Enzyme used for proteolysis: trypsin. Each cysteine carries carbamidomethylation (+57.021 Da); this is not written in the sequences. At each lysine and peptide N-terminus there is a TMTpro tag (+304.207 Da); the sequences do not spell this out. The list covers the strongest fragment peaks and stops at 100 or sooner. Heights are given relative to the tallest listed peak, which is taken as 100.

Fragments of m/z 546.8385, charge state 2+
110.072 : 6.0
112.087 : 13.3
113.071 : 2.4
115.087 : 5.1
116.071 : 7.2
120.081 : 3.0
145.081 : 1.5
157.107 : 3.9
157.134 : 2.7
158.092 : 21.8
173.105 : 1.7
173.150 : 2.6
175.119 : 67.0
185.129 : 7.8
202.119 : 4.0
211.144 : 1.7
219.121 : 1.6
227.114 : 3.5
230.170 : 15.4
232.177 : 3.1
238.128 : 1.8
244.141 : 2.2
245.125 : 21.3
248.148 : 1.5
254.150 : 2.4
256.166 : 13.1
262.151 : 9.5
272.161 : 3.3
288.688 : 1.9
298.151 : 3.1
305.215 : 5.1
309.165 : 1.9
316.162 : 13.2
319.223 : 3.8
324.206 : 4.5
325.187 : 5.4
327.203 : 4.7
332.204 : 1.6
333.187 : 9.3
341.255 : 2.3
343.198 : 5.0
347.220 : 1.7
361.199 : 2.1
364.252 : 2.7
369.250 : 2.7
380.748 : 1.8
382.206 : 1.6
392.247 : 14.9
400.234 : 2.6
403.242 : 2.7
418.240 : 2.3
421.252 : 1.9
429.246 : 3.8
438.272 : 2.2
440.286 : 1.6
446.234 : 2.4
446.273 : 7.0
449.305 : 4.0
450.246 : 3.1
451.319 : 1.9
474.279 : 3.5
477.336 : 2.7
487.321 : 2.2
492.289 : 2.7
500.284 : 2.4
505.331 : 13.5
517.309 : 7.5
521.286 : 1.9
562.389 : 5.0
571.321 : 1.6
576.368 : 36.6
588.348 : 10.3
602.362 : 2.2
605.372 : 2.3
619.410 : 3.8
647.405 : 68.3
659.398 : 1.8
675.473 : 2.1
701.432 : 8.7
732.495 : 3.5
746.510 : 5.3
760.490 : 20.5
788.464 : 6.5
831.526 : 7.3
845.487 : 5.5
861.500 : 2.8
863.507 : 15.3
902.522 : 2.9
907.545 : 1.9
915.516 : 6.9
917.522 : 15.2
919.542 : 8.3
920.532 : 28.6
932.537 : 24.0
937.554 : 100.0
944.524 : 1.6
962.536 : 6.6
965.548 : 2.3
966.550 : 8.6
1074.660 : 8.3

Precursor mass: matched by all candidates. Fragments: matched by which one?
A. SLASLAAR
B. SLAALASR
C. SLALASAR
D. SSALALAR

B, peptide SLAALASR. Matches among the b and y ions: 7 for A, 13 for B, 9 for C and 3 for D.

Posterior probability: 99%
Annotated peaks: 647.41 [b4], 175.12 [y1], 576.37 [b3], 158.09 [y1-17], 245.13 [y2-17], 760.49 [b5], 392.25 [b1], 505.33 [b2], 112.09 [immonium R-17], 316.16 [y3-17], 256.17 [internal LAA], 588.35 [y6], 262.15 [y2], 333.19 [y3], 701.43 [y7], 185.13 [internal LA], 517.31 [y5], 831.53 [b6], 446.27 [y4], 305.22 [intact tag], 343.20 [internal ALAS], 327.20 [internal AALA], 157.11 [y1-18], 619.41 [a4], 429.25 [y4-17], 732.50 [a5], 272.16 [internal LAS], 364.25 [a1], 477.34 [a2], 369.25 [internal LAAL], 157.13 [internal LA-28], 254.15 [internal LAS-18], 500.28 [y5-17], 244.14 [y2-18], 487.32 [b2-18], 571.32 [y6-17]